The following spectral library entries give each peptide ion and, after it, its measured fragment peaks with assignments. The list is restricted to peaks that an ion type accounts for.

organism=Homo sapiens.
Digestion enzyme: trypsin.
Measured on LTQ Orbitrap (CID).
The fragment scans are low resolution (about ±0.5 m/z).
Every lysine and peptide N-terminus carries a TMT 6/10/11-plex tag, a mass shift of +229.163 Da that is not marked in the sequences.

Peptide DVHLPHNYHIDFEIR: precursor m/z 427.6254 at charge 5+
288.1 | 11 (y2+)
345.1 | 26 (b1+)
417.2 | 4 (y3+)
444.1 | 15 (b2+)
448.4 | 100 (b9+++)
524.6 | 20 (b11+++)
564.2 | 12 (y4+)
565.1 | 5 (y4+ iso1)
603.8 | 8 (y9++ or b8++)
679.4 | 4 (y5+)
Probability: 0.99

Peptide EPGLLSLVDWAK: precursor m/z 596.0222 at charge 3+
317.2 | 3 (y3++)
376.3 | 49 (y1+)
377.3 | 5 (y1+ iso1)
404.8 | 2 (b6-H2O++)
447.2 | 30 (y2+)
448.1 | 6 (y2+ iso1)
461.3 | 20 (b7-H2O++)
470.3 | 12 (b7++)
519.9 | 43 (b8++)
577.4 | 13 (b9++)
633.2 | 12 (y3+)
670.6 | 54 (b10++)
706.1 | 100 (b11++)
739.4 | 5 (b5+)
748.4 | 19 (y4+)
749.5 | 4 (y4+ iso1)
808.5 | 2 (b6-H2O+)
826.4 | 2 (b6+)
827.2 | 1 (b6+ iso1)
847.5 | 4 (y5+)
848.3 | 2 (y5+ iso1)
939.5 | 3 (b7+)
940.7 | 1 (b7+ iso1)
Probability: 0.99

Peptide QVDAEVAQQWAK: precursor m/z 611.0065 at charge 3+
376.1 | 48 (y1+)
376.9 | 16 (y1+ iso1)
436.2 | 24 (b6++)
447.2 | 53 (y2+)
448.2 | 14 (y2+ iso1)
472.0 | 21 (b7++)
535.9 | 19 (b8++)
600.0 | 40 (b9++)
633.2 | 30 (y3+)
678.8 | 27 (y10-H2O++)
692.9 | 100 (b10++)
728.5 | 49 (b11++)
772.5 | 9 (b5+)
871.3 | 18 (b6+)
872.2 | 10 (b6+ iso1)
1070.3 | 8 (b8+)
Probability: 0.99